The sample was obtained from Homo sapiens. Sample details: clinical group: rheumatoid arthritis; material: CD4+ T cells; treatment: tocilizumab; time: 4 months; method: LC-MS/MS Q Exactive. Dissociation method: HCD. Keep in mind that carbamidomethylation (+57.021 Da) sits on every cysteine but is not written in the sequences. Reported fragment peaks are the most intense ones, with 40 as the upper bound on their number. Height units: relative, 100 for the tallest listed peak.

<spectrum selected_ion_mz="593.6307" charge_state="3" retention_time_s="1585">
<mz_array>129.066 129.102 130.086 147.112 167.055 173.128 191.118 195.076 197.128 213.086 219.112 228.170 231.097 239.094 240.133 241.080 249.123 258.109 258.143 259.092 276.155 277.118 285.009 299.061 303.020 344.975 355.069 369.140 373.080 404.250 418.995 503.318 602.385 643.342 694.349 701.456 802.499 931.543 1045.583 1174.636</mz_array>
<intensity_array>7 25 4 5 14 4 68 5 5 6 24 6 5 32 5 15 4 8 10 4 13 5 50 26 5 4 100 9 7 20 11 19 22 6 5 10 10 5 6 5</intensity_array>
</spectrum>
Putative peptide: AFEEQENETVVVKEK [firm, 99%]
Modifications: none
Molecular formula: C77H123N19O29
Calculated mass: 1777.8734 Da
Share of listed intensity explained: 41%
Cleavages seen: 11 of 14
Protein: Talin-1 (TLN1, Q9Y490)
Location: 2479-2493
Neutral mass: 1777.870 Da
Peak identities: 129.102 is y1-H2O+, 130.086 is y1-NH3+, 147.112 is y1+, 191.118 is a2+, 219.112 is b2+, 258.143 is y2-H2O+, 276.155 is y2+, 404.250 is y3+, 503.318 is y4+, 602.385 is y5+, 701.456 is y6+, 802.499 is y7+, 931.543 is y8+, 1045.583 is y9+, 1174.636 is y10+